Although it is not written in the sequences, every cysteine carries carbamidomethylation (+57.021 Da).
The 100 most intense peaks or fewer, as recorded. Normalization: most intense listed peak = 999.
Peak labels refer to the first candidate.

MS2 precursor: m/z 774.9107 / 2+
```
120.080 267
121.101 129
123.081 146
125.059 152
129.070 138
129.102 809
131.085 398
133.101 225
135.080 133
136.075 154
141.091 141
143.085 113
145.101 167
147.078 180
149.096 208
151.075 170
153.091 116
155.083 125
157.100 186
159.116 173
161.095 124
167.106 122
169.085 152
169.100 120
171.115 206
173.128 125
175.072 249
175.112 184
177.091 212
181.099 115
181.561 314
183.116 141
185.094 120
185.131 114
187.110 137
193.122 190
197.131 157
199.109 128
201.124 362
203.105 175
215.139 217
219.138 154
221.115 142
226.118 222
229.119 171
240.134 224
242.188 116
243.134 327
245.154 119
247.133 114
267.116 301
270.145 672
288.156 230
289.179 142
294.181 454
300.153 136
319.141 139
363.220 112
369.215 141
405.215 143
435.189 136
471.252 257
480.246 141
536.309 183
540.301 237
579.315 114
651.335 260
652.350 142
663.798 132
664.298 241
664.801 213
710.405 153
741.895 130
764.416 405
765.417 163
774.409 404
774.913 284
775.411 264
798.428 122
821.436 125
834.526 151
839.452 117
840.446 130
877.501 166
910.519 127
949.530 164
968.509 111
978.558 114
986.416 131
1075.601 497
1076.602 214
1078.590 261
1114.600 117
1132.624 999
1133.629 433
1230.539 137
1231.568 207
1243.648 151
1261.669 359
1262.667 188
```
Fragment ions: 120.080 is F immonium, 147.078 is a2, 175.072 is b2, 270.145 is b3-H2O, 288.156 is b3, 294.181 is y2, 300.153 is internal-LEG, 369.215 is internal-GPTI, 405.215 is y3-H2O, 536.309 is y4, 540.301 is internal-PTILD, 651.335 is y5, 764.416 is y6, 765.417 is y6 13C, 774.913 is prec^2+, 775.411 is prec^2+ 13C, 877.501 is y7, 978.558 is y8, 1075.601 is y9, 1076.602 is y9 13C, 1132.624 is y10, 1133.629 is y10 13C, 1243.648 is y11-H2O, 1261.669 is y11, 1262.667 is y11 13C
Top candidate: SSLEGPTILDIEKF
Confidence in the match: 0.99
Formula: C70H113N15O24
Theoretical neutral mass: 1547.8083 Da
Error: -0.9 ppm
Explained intensity: 36%
From protein: Cytoplasmic FMR1-interacting protein 1 (CYFIP1, Q7L576)
Neutral mass: 1547.807 Da

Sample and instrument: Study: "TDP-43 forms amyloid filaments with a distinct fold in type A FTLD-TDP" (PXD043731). Taxonomy: Homo sapiens. Sarkosyl-insoluble, pronase-treated TDP-43 filaments dissolved in HFIP, reduced, alkylated, chymotrypsin-digested, STAGE-tip fractionated; nanoLC C18 (HSS T3) on Orbitrap Eclipse, DDA HCD MS2. Proteins were subjected to digestion with chymotrypsin. For these measurements the instrument was Orbitrap Eclipse and fragmentation was done by HCD.